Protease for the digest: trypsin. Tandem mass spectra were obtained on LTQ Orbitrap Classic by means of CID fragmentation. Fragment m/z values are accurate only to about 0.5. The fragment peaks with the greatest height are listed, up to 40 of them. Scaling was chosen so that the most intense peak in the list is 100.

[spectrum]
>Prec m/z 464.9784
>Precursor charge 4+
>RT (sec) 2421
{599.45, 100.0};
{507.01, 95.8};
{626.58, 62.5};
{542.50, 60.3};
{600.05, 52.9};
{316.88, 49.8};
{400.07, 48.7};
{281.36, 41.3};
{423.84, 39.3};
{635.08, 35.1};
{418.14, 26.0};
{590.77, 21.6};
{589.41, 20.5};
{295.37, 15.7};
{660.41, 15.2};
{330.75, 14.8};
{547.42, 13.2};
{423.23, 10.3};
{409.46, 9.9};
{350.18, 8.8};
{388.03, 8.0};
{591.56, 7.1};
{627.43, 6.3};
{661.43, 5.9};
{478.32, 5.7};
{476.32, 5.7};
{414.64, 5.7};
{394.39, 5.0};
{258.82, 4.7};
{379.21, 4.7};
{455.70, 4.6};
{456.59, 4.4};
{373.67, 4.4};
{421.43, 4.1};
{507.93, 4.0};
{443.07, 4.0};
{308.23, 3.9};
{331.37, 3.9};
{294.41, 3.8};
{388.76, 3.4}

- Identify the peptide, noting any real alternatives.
  AKEFIANAGNAEHMPEK 0.99

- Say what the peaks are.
  * 478.32 = y8(2+)
* 507.01 = y9(2+)
* 542.50 = y10(2+)
* 599.45 = y11(2+)
* 400.07 = y11(3+)
* 635.08 = y12(2+)
* 476.32 = b4
* 589.41 = b5
* 295.37 = b5(2+)
* 660.41 = b6
* 330.75 = b6(2+)
* 423.23 = b8(2+)
* 661.43 = b6+i

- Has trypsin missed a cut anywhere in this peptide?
  1 found, after K2.

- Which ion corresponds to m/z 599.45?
  The peak at m/z 599.45 is y11(2+): the last 11 residues (NAGNAEHMPEK), charge 2+.

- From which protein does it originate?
  Biopolymer transport protein ExbD/TolR (BatF92_33550, A0A139JTP0), residues 90 to 106.

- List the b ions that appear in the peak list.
  b4, b5, b6 and b8.